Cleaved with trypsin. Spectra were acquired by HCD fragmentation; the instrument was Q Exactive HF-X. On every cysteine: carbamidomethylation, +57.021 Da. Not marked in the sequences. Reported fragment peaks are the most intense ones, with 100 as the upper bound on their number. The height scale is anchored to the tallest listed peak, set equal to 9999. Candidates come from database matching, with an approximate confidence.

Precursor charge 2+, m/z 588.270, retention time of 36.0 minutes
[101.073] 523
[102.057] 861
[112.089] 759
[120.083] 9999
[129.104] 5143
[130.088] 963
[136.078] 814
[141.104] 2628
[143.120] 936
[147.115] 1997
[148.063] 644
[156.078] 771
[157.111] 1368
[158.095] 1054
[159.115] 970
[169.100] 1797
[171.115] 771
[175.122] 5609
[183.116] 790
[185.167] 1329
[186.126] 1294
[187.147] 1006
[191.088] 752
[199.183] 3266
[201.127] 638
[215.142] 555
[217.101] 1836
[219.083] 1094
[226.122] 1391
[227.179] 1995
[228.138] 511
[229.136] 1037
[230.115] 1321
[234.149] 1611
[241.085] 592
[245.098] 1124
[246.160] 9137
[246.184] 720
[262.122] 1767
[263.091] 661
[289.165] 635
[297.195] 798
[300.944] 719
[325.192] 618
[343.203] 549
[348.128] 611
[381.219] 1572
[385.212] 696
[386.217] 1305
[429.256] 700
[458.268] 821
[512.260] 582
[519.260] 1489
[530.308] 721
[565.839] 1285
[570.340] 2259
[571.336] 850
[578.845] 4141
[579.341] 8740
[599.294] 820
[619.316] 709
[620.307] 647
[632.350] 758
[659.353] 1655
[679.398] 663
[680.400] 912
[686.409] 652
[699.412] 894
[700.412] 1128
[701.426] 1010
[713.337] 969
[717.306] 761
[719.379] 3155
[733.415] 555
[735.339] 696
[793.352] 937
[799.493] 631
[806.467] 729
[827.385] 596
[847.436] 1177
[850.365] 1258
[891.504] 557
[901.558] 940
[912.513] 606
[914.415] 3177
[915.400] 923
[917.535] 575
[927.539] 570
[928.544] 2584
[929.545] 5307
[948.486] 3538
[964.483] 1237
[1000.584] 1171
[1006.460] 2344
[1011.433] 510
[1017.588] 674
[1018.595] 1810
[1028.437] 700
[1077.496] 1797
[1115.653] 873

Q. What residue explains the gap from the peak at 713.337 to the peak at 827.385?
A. The spacing of 114.048 matches asparagine (N), whose residue mass is 114.043.

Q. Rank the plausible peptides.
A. FNSNNSMFSK
Conf.: 99%
Next best: none

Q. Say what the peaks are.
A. [(120.083, "imm F"), (129.104, "y1-H2O"), (130.088, "y1-NH3"), (147.115, "y1"), (234.149, "y2"), (245.098, "b2-NH3"), (262.122, "b2"), (381.219, "y3"), (512.260, "y4"), (599.294, "y5"), (713.337, "y6"), (827.385, "y7"), (914.415, "y8"), (1011.433, "y9-NH3")]

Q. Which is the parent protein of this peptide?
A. Rod shape-determining protein RodA (CNY62_08185, A0A1D2LX78, Brochothrix thermosphacta), residues 376 to 385; it is shared, with other genes numbering 1.

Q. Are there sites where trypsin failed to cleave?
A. It has none.